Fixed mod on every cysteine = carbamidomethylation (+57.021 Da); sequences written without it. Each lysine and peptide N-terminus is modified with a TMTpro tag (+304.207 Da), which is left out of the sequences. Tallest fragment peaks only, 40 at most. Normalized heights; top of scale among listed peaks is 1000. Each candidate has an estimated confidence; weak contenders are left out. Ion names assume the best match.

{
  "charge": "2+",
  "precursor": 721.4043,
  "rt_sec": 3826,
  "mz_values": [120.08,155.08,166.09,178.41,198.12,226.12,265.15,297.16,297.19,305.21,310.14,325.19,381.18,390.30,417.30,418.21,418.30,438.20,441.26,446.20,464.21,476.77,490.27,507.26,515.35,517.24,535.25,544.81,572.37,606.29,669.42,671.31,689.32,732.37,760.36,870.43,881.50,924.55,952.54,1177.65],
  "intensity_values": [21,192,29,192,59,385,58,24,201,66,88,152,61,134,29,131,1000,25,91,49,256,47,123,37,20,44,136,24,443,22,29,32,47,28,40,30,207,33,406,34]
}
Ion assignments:
F immonium	120.08
PG internal	155.08
y1+	166.09
APG internal	226.12
y2+	265.15
APGA internal	297.16
tag ion	305.21
PPD internal	310.14
PGAV internal	325.19
PPDA internal	381.18
a1+	390.30
b1+	418.30
PDAPG internal	438.20
PGPPD internal	464.21
y5+	490.27
b2+	515.35
PGPPDA internal	535.25
b3+	572.37
b4+	669.42
y9+	870.43
b6+	881.50
a7+	924.55
b7+	952.54
b10+	1177.65
Sequences that fit:
#1 LPGPPDAPGAVF (0.99)
Elemental formula: C62[13C]7H105N13[15N]2O18; Theoretical neutral mass: 1440.7938 Da; Mass error: +0.2 ppm; Backbone bonds with an ion: 8 of 11; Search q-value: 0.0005; Organism: Homo sapiens; Neutral mass: 1440.794 Da; Order not fixed by the main ion series: P5-D6, P8-A10

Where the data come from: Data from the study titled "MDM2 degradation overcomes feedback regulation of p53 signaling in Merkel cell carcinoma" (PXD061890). The origin of the sample is Homo sapiens. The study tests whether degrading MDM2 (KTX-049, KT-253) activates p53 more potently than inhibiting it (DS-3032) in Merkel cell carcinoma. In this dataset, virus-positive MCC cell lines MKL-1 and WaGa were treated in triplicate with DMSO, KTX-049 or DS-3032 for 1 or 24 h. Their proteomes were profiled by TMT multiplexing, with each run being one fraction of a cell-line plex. Protease used: trypsin. Which instrument and fragmentation? Orbitrap Fusion Lumos and HCD.